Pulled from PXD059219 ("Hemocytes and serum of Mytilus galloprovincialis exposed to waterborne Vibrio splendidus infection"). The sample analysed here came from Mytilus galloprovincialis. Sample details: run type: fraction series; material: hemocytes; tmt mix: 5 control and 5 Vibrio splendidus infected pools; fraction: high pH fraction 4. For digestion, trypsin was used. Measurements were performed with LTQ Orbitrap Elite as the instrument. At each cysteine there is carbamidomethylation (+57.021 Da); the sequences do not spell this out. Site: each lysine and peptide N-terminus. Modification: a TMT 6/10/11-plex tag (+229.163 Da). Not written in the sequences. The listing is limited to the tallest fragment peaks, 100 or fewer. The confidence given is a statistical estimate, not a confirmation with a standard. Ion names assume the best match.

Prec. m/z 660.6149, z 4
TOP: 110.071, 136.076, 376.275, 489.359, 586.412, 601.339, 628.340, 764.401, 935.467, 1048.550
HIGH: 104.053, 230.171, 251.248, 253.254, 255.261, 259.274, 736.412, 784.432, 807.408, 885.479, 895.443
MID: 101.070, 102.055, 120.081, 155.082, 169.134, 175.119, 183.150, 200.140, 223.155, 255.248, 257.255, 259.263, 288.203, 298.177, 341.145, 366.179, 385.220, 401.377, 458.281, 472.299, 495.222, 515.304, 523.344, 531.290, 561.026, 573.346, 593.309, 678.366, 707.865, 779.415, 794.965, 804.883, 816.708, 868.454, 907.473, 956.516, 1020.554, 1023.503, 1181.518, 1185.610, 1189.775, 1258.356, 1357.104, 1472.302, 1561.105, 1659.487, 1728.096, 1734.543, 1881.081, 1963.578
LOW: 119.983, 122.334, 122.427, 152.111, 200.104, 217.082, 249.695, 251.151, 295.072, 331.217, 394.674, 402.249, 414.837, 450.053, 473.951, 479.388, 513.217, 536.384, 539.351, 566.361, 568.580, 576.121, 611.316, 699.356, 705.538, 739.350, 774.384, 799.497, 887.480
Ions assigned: imm Q (101.07), imm E (102.06), imm H (110.07), imm Y (136.08), cleaved tag (230.17), internal PVT (298.18), internal HLD (366.18), y1 (376.28), b2 (458.28), y2 (489.36), internal HLDE (495.22), b3 (515.30), y3 (586.41), b8^2+ (593.31), b4 (678.37), a5 (779.42), b5 (807.41), a6 (907.47), b6 (935.47), a7 (1020.55), b7 (1048.55), b8 (1185.61)
Best candidate: VEGYEQLHLDEPVTDVPLK
Match probability: 0.99
Mods: only the fixed ones
Share of listed intensity explained: 42%
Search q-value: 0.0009
Protein: Link domain-containing protein (MGAL_10B058414, A0A8B6BRW7)
Order not shown by the fragments: V1-E2, L9-V16